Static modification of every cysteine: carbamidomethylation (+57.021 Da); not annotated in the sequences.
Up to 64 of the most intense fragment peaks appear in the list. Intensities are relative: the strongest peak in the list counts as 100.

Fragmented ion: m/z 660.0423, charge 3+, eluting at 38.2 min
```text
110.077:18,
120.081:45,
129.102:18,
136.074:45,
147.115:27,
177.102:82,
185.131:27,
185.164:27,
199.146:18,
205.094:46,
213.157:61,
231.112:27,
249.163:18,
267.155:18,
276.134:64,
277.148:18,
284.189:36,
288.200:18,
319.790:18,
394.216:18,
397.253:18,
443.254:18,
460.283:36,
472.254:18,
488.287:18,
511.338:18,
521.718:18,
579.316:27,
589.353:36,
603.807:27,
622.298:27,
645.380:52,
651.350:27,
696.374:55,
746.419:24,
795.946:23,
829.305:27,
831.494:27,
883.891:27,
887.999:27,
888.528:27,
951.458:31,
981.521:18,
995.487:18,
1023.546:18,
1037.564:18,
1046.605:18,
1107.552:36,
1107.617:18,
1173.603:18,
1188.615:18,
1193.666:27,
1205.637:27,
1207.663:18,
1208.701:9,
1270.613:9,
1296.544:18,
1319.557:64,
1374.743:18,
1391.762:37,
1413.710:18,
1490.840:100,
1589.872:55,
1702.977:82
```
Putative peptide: GFALVVADTSAVHSILLHK
Chance of being right: 90%
Runners-up: -
Molecular formula: C91H148N24O25
Theoretical neutral mass: 1977.1047 Da
Error: +0.2 ppm
Matched intensity: 34%
Bonds covered: 7 of 18
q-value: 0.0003
Stretches of unproven order: G1-F2, A7-L16, L17-H18
Fragment ions: 120.08 = immonium F, 129.10 = y(1)-H2O, 147.12 = y(1), 177.10 = a(2), 205.09 = b(2), 276.13 = b(3), 397.25 = y(3), 488.29 = b(5), 696.37 = y(13)²⁺, 1374.74 = y(13)-NH3, 1391.76 = y(13), 1490.84 = y(14), 1589.87 = y(15), 1702.98 = y(16)

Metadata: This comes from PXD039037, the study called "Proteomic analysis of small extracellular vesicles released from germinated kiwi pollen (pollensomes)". Species: Actinidia chinensis. Sample details: material: extracellular vesicles from pollen; treatment: germinated pollen; medium: germination medium (10% sucrose, boric acid, calcium nitrate). Proteins were proteolysed with trypsin. Instrument = TripleTOF 6600.